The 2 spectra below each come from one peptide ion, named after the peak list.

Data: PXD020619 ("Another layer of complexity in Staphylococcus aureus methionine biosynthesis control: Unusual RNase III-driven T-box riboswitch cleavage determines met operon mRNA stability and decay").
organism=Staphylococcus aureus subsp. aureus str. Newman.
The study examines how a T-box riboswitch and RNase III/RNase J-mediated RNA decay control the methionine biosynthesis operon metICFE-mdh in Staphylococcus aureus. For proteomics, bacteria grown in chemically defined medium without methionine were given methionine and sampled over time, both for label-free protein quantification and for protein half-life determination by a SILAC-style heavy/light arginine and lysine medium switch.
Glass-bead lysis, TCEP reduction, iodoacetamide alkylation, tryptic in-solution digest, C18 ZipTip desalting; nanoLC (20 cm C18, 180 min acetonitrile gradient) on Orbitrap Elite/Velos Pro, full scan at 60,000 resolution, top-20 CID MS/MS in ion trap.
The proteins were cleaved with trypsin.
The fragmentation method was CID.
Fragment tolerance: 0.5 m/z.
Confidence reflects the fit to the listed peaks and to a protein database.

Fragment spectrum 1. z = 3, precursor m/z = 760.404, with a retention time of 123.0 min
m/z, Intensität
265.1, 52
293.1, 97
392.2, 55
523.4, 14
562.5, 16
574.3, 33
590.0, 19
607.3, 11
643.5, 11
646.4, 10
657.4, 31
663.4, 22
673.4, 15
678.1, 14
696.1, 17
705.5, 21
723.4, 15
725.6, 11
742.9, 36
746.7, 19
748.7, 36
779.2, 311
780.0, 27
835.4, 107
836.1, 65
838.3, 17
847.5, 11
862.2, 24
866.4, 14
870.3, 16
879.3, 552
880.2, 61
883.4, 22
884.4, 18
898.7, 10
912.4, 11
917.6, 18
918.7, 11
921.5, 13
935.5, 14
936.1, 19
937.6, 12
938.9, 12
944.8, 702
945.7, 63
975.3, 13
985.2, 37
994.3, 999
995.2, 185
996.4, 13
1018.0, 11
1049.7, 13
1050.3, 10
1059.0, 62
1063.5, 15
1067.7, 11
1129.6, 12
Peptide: YEVMSIPTLIVFKDGQPVDK
Assignment confidence: fairly high, 90%
Elemental formula: C105H167N23O31S
Explained peaks:
a2+ 265.1
b2+ 293.1
b3+ 392.2
b10++ 574.3
b6-H2O+ 705.5
y14++ 779.2
y15++ 835.4
y16++ 879.3
y17++ 944.8
y18-H2O++ 985.2
y18++ 994.3

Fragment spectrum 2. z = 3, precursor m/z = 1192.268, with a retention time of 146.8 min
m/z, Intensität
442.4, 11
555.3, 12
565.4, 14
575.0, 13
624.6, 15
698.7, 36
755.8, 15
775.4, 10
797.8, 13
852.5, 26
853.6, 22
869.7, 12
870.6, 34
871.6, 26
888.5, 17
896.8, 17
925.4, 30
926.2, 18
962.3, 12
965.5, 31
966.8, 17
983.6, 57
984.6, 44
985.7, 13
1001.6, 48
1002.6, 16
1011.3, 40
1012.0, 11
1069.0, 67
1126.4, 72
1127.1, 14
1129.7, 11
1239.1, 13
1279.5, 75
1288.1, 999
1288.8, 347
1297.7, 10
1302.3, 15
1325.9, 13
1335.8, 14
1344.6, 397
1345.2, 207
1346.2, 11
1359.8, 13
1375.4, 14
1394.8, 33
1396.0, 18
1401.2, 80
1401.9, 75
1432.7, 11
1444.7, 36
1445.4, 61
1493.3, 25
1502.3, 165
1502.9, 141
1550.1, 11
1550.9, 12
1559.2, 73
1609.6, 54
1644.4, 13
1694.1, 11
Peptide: ATDATIDSLLPLLDDGDILIDGGNTNYQDTIRR
Assignment confidence: fairly high, 90%
Elemental formula: C152H248N42O57
Explained peaks:
b9-H2O+ 870.6
y16++ 925.4
b10-H2O+ 983.6
b10-H2O+ 13C 984.6
b10+ 1001.6
b10+ 13C 1002.6
y18++ 1011.3
y19++ 1069.0
y20++ 1126.4
y23++ 1288.1
y24++ 1344.6
y12+ 1394.8
y25++ 1401.2
y26++ 1444.7